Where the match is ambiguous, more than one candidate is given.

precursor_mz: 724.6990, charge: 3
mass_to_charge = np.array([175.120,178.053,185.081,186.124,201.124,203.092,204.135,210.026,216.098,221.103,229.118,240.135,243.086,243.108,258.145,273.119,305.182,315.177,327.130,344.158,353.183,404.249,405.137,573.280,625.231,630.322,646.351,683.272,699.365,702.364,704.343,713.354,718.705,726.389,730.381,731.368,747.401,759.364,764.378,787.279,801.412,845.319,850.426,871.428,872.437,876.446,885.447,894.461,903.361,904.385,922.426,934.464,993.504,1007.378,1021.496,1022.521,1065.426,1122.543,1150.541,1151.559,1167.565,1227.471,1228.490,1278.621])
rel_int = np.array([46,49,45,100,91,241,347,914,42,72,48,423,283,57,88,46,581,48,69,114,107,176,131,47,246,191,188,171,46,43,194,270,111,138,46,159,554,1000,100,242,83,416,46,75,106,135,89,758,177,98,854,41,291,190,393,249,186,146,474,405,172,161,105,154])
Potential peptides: {"ASRVSEEYVEKFTNGAVTGK": 0.99}
Modified residues: none
Molecular formula: C94H150N26O33
Monoisotopic mass: 2171.0859 Da
Share of listed intensity explained: 56%
Ions assigned: 186.124 y2-H2O; 201.124 VT internal; 204.135 y2; 216.098 TN internal; 229.118 VE internal; 243.108 NGA internal; 258.145 y6-NH3++; 273.119 TNG internal; 305.182 y3; 315.177 b3; 344.158 TNGA internal; 404.249 y4; 630.322 b6; 646.351 y7; 704.343 b12-H2O++; 713.354 b12++; 718.705 prec-H2O+++; 730.381 y8-NH3; 731.368 a7; 747.401 y8; 759.364 b7; 871.428 y16-NH3++; 894.461 y9; 922.426 b8; 934.464 b17++; 993.504 a9; 1021.496 b9; 1122.543 a10; 1150.541 b10; 1278.621 b11

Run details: Peptides were produced with trypsin as the protease. Peptides were fragmented with HCD and the spectra were recorded on Q Exactive HF.